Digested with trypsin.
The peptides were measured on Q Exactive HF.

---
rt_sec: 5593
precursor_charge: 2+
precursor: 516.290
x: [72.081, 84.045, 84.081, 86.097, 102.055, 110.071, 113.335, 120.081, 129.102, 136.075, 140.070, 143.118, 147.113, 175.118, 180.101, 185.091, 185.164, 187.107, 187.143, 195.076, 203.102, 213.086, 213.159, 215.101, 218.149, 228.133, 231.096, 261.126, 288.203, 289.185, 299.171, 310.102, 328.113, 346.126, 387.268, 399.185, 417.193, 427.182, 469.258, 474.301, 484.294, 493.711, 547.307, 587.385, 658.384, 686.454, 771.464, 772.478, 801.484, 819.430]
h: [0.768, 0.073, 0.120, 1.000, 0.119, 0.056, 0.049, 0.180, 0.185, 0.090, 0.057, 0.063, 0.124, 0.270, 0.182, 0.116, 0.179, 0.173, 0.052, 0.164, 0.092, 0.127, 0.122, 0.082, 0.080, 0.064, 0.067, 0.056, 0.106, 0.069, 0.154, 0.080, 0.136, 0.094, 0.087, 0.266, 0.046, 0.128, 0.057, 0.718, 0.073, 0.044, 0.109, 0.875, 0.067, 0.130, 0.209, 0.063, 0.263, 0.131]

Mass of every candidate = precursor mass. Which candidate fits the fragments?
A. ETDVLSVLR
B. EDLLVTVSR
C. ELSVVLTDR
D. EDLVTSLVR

Answer: A

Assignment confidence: 99%
Matched peaks: 86.10 (imm. L/I), 587.39 (y5), 72.08 (imm. V), 474.30 (y4), 175.12 (y1), 801.48 (y7), 185.16 (int. VL-CO), 187.11 (int. SV), 328.11 (b3-H2O), 686.45 (y6), 427.18 (b4-H2O), 213.09 (b2-H2O), 213.16 (int. VL), 102.06 (a1), 288.20 (y2), 346.13 (b3), 203.10 (a2), 387.27 (y3), 215.10 (int. DV), 84.05 (imm. E-H2O), 231.10 (b2)